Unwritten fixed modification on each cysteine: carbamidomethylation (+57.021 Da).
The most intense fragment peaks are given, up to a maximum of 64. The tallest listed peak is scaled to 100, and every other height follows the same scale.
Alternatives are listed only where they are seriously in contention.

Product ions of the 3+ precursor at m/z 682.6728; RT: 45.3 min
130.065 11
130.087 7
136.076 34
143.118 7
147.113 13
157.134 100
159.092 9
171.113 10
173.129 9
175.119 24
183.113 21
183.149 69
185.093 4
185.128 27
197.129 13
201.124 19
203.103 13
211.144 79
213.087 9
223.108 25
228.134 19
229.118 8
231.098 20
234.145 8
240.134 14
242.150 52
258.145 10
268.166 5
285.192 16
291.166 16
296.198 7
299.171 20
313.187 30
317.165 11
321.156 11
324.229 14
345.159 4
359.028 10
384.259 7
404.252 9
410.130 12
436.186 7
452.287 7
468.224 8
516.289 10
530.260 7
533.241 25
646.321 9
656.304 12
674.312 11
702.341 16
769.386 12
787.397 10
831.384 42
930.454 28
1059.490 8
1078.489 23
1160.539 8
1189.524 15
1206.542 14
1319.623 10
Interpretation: EKGPDFLVTEVEN[Ammonia-loss]GGSLGSK (70%)
Ion assignments: y9 831.38, y10 930.45, y3 291.17, y8 702.34, b2-H2O 240.13, y1 147.11, b6-H2O 656.30, b7-H2O 769.39, b6 674.31, b2 258.15, b7 787.40, y4 404.25, a6 646.32, y11 1059.49, y12 1160.54, y2 234.15, y1-NH3 130.09

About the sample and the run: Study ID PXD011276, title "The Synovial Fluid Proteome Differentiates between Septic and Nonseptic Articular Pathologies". Sampled organism(s): Equus caballus. Sample conditions: material: synovial fluid; health: healthy; collection: post mortem, abattoir; extract: ProteoMiner low-abundance protein enrichment, on-bead tryptic digest. Enzyme: trypsin. Measured on Q Exactive.